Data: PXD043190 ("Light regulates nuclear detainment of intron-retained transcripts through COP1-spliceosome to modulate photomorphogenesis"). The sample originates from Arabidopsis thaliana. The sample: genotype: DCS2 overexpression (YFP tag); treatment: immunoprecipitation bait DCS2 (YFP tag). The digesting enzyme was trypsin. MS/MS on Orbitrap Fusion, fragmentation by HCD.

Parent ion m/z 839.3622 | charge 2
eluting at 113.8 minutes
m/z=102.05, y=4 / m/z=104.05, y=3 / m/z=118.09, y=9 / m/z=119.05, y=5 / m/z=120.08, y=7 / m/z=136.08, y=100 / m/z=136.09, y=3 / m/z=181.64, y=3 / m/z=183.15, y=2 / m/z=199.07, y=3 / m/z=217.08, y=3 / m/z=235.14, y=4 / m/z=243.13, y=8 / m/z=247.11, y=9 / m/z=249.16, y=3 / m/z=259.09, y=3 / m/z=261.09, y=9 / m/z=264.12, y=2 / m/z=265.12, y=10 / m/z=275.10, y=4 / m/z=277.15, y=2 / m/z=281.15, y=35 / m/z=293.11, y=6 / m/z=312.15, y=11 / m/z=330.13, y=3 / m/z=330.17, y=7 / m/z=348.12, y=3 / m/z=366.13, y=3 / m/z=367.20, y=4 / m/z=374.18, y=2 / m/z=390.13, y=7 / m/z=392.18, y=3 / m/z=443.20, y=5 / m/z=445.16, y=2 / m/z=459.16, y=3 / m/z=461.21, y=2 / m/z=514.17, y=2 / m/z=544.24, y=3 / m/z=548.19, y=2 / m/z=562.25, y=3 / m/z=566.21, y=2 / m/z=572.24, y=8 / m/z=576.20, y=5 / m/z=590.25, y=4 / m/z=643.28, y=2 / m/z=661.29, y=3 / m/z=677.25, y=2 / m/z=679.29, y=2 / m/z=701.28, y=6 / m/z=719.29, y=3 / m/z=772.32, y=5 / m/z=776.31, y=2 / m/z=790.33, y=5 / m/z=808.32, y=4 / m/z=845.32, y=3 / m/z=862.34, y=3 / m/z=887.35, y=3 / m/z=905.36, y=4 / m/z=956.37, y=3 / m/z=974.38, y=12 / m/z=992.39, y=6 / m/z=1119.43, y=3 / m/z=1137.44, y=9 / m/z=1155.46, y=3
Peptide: ESIMEEADSYIEYV [99%]
Modifications: none
Calculated monoisotopic mass: 1676.7127 Da
Share of listed intensity explained: 79%
Cleavages seen: 11 of 13
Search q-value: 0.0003
Cleavage: one end was not made by the enzyme
Peaks accounted for: 118.09 is y1; 281.15 is y2; 217.08 is b2; 330.17 is b3; 461.21 is b4; 590.25 is b5; 719.29 is b6; 790.33 is b7; 905.36 is b8; 992.39 is b9; 1155.46 is b10; 392.18 is y3-H2O; 199.07 is b2-H2O; 312.15 is b3-H2O; 443.20 is b4-H2O; 572.24 is b5-H2O; 701.28 is b6-H2O; 772.32 is b7-H2O; 887.35 is b8-H2O; 974.38 is b9-H2O; 1137.44 is b10-H2O; 102.05 is a1; 562.25 is a5; 243.13 is int IE; 249.16 is int YI-CO; 259.09 is int EE; 261.09 is int ME; 265.12 is int EY-CO; 275.10 is int EY-H2O; 277.15 is int YI; 293.11 is int EY; 348.12 is int DSY-H2O; 366.13 is int DSY; 374.18 is int IME; 390.13 is int MEE; 445.16 is int EEAD; 104.05 is imm. M; 136.08 is imm. Y